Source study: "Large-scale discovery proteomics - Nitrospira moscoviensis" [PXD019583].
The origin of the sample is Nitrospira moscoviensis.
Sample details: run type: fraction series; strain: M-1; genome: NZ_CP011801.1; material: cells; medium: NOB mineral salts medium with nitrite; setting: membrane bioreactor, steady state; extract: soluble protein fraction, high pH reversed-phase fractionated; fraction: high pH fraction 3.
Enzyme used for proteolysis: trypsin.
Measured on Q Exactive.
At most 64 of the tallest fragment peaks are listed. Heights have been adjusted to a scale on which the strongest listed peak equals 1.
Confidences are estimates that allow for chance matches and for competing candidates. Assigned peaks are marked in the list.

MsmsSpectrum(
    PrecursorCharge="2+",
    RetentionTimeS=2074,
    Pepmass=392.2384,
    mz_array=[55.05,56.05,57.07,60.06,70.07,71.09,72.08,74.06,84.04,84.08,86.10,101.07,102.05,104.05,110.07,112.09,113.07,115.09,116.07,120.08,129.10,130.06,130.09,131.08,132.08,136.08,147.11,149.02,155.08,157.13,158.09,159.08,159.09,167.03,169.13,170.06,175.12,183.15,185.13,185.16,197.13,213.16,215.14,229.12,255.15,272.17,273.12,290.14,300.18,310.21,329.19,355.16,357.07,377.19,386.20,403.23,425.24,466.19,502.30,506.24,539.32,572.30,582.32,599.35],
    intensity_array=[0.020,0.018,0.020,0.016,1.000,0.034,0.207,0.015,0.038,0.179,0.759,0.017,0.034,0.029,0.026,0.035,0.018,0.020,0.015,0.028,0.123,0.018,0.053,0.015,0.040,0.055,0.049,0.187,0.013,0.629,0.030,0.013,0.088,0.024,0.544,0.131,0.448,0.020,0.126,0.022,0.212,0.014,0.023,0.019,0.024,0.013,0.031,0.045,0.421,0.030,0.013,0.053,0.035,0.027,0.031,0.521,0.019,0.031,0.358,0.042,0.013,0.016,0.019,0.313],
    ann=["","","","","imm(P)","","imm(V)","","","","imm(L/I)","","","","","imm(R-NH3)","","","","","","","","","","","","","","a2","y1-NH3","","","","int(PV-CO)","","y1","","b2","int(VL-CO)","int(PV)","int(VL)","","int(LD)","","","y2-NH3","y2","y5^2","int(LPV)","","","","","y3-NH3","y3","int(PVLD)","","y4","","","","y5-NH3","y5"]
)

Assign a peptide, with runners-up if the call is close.
ALPVLDR - 99%

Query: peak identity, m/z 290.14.
The peak at m/z 290.14 comes from y2, that is, the last 2 residues (DR), charge 1+.

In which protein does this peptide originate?
Putative Heavy metal efflux pump, CzcA family, Acriflavine resistance protein B (NITMOv2_2410, A0A0K2GCY9), residues 292 to 298 (shared; other genes: 1).

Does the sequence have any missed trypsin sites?
No, none.

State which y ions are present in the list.
y1, y2, y3, y4 and y5.